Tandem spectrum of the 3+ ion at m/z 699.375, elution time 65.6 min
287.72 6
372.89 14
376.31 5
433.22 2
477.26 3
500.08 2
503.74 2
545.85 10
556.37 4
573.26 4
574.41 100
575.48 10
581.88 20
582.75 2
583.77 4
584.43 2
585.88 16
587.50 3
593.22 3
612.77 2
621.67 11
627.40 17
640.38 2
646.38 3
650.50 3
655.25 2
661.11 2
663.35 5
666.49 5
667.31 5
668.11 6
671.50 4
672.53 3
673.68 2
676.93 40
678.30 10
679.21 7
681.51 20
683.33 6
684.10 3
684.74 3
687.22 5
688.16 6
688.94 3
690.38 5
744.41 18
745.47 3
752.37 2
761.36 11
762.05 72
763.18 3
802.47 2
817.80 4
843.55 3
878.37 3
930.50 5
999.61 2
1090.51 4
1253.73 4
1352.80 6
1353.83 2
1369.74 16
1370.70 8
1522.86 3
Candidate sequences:
1. (tmt)-NTEDLQC(cam)YVK(ac)PTK(tmt), probability 99%
Monoisotopic mass: 2095.1025 Da | Explained intensity: 57% | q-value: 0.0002 | Protein: Protein Jade-3 (JADE3, Q92613) | Protein positions: 726-738 | Measured neutral mass: 2095.103 Da | Residues whose order the peaks leave open: N1-L5
Interpreted peaks:
- 372.89: y4++
- 376.31: y1
- 477.26: y2
- 545.85: b7++
- 574.41: y3
- 575.48: y3 iso1
- 583.77: y7++
- 627.40: b8++
- 676.93: b9++
- 744.41: y4
- 745.47: y4 iso1
- 762.05: y10++ or b10++
- 802.47: b5
- 843.55: y5
- 930.50: b6
- 1090.51: b7
- 1253.73: b8
- 1352.80: b9
- 1353.83: b9 iso1

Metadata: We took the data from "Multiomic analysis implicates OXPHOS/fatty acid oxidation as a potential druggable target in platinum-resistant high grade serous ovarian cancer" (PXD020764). The sample under study is from Homo sapiens. The sample: material: cells; health: high grade serous ovarian cancer; extract: acetyl-lysine peptide enrichment (acetylome); multiplexed conditions: cell line pairs (platinum-sensitive and resistant), carboplatin 8 h, 24 h or vehicle, plus bridge channel. Digestion: trypsin. Spectra from Orbitrap Fusion, fragmentation method CID. The fragment scans are low resolution (about ±0.5 m/z).